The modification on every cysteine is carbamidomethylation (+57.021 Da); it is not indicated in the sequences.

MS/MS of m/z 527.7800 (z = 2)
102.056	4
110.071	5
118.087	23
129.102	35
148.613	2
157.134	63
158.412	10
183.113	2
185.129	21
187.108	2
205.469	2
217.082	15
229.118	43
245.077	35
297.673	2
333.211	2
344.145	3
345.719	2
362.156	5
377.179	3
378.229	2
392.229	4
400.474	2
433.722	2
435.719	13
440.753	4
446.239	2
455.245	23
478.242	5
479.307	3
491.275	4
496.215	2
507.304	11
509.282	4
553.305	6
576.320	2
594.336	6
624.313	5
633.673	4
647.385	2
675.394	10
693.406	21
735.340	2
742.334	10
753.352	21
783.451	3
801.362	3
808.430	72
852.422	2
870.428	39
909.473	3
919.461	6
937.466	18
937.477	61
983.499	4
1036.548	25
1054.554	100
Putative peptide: ALKGHSVDEV - 0.99
PTMs: none | Calculated mass: 1053.5455 Da | Error: -0.0 ppm | Matched intensity: 74% | Backbone bonds with an ion: 8 of 9 | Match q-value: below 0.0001 | Protein's organism: Escherichia coli | Observed mass: 1053.545 Da
Explained peaks: y1 = 118.087, y3 = 362.156, y7 = 742.334, y8 = 870.428, y8^2 = 435.719, y9 = 983.499, b2 = 185.129, b5 = 507.304, b6 = 594.336, b6^2 = 297.673, b7 = 693.406, b8 = 808.430, b9 = 937.477, y2-H2O = 229.118, y3-H2O = 344.145, y8-H2O = 852.422, b6-H2O = 576.320, b7-H2O = 675.394, b9-H2O = 919.461, a2 = 157.134, a5 = 479.307, a9 = 909.473, prec = 1054.554, internal-SV = 187.108, internal-DE-CO = 217.082, internal-DE = 245.077, immonium E = 102.056, immonium H = 110.071

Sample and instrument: Species sampled: Escherichia coli. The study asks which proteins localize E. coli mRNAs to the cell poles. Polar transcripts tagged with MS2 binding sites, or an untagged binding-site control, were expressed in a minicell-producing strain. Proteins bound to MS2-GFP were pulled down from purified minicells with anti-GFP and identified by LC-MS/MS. Sample details: strain: chi1488 (minicell-producing); material: minicells (cell poles); extract: anti-GFP pull-down of MS2-GFP-bound RNA, on-bead tryptic digest. Proteins were digested with trypsin. The experiment used Q Exactive Plus as its mass spectrometer. Where isotope peaks gave a fragment's charge, it was converted to its singly charged m/z.